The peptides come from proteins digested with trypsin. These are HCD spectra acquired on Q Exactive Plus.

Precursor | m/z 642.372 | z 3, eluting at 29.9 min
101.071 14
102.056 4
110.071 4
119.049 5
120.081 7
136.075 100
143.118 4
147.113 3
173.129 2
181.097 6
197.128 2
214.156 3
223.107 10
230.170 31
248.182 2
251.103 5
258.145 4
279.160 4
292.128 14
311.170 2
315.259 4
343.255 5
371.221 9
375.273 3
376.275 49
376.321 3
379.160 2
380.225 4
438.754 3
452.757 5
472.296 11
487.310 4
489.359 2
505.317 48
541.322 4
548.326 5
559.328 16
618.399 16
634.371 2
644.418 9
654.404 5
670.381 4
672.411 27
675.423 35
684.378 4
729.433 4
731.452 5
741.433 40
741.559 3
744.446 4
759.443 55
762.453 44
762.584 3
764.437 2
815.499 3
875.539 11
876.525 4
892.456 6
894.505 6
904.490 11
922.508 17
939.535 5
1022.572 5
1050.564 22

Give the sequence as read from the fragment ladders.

The neutral mass calculated from the precursor m/z 642.372 and charge 3+ is 1924.094 Da.

Reading from the C-terminal end, the y series starts at water plus a proton (19.018):
y1 376.275: +357.257 = K(+229.16)
y2 505.317: +129.042 = maybe E
y3 618.399: +113.082 = L/I
y4 675.423: +57.024 = G
y5 762.453: +87.030 = S
y6 875.539: +113.086 = L/I
End of the y ladder to MH+: 1049.56 = a gap that this step does not resolve

Series: b; read from: N-terminus; start: a proton (1.007):
b1 343.255: +342.248 = L/I with the terminal +229.16
b2 472.296: +129.041 = E
b3 559.328: +87.032 = S
b4 672.411: +113.083 = L/I
b5 759.443: +87.032 = S
b6 922.508: +163.065 = Y
b7 1050.564: +128.056 = Q

Reading, N- to C-terminus: [+229.1629]-LESLSYQLSGL[129.042]K[+229.1629] (unresolved stretches are given as masses). Each L may be isoleucine.

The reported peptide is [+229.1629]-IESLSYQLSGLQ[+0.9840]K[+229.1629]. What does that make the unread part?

129.042: Q[+0.9840], 129.043 by calculation
Peptide mass: 1924.092 Da (calculated).

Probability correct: 99%
Peaks accounted for:
y1	376.275
y2	505.317
y3	618.399
y4	675.423
y5	762.453
y6	875.539
b1	343.255
b2	472.296
b3	559.328
b4	672.411
b5	759.443
b6	922.508
b7	1050.564
y2-H2O	487.310
y5-H2O	744.446
b3-H2O	541.322
b4-H2O	654.404
b5-H2O	741.433
b6-H2O	904.490
a1	315.259
a4	644.418
a5	731.452
a6	894.505
a7	1022.572
int. SY-CO	223.107
int. SY	251.103
int. LSG	258.145
int. YQ	292.128
int. SYQ	379.160
Q immonium	101.071
E immonium	102.056
Y immonium	136.075
intact tag	230.170